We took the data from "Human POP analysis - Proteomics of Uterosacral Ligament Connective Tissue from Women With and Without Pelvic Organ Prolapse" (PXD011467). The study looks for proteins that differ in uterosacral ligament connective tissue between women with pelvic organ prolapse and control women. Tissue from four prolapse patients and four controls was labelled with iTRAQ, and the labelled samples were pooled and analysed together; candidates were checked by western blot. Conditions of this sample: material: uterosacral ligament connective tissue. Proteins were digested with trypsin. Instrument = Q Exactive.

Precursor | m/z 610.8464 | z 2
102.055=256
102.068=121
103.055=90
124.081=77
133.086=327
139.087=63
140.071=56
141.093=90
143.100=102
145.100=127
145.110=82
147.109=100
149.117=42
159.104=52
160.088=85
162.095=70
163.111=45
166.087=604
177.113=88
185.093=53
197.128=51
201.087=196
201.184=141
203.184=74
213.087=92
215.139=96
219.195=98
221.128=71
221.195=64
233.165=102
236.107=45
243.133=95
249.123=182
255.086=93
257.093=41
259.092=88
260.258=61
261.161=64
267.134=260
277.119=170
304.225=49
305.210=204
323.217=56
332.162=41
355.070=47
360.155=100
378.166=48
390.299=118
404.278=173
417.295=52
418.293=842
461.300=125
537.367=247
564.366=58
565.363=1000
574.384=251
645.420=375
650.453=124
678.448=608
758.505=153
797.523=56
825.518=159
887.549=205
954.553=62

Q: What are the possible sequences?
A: (+304.21)-LFIFETF (98%)

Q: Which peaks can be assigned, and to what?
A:
b2+ 565.363
b1+ 418.293
b3+ 678.448
y1+ 166.087
y2+ 267.134
E immonium 102.055
a2+ 537.367
whole tag 305.210
y2-H2O+ 249.123
int(FE) 277.119
b4+ 825.518
a3+ 650.453
a1+ 390.299
int(FI-CO) 233.165
int(FI) 261.161
b5+ 954.553
a4+ 797.523
y3-H2O+ 378.166

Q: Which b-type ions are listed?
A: b1, b2, b3, b4 and b5.

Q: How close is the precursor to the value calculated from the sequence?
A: Since the calculated m/z is 610.8471, the error works out to -1.1 ppm.

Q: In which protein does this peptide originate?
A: Eukaryotic translation initiation factor 3 subunit E (EIF3E, P60228), residues 338 to 344.

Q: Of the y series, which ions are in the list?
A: y1 and y2.